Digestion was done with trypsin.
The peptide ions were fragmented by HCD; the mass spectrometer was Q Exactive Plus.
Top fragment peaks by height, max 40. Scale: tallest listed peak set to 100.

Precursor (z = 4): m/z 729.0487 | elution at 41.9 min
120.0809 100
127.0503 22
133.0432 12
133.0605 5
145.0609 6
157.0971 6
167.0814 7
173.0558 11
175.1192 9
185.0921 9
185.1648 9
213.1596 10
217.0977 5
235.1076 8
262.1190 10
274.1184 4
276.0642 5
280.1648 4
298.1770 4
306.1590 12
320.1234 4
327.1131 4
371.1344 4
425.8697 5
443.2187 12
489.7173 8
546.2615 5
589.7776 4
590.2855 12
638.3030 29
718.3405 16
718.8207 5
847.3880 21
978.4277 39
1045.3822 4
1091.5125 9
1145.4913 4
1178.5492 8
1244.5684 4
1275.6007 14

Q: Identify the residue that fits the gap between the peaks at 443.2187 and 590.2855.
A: The two peaks differ by 147.0668; this matches phenylalanine (F), residue mass 147.0684.

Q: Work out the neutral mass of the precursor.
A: 2912.166 Da, which is the difference m/z − 1.00728 multiplied by 4.

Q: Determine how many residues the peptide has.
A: Length: 24 residues.

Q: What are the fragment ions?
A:
120.0809	imm F
133.0432	imm C(cam)
145.0609	a2
157.0971	internal PS-CO
167.0814	internal PS-H2O
173.0558	b2
175.1192	y1
185.0921	internal PS
262.1190	internal FN
276.0642	internal DC(cam)
280.1648	internal PSI-H2O
298.1770	internal PSI
306.1590	y2
320.1234	b3
425.8697	y10+++
443.2187	y3
489.7173	y7++
546.2615	y8++
589.7776	y9++
590.2855	y4
638.3030	y10++
718.3405	y5
847.3880	y6
978.4277	y7
1091.5125	y8
1178.5492	y9
1275.6007	y10

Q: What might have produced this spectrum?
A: {"GDFNGQM(ox)HETTEDC(cam)PSIMEQFHMR": 0.99}

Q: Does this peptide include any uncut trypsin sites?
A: No site was missed.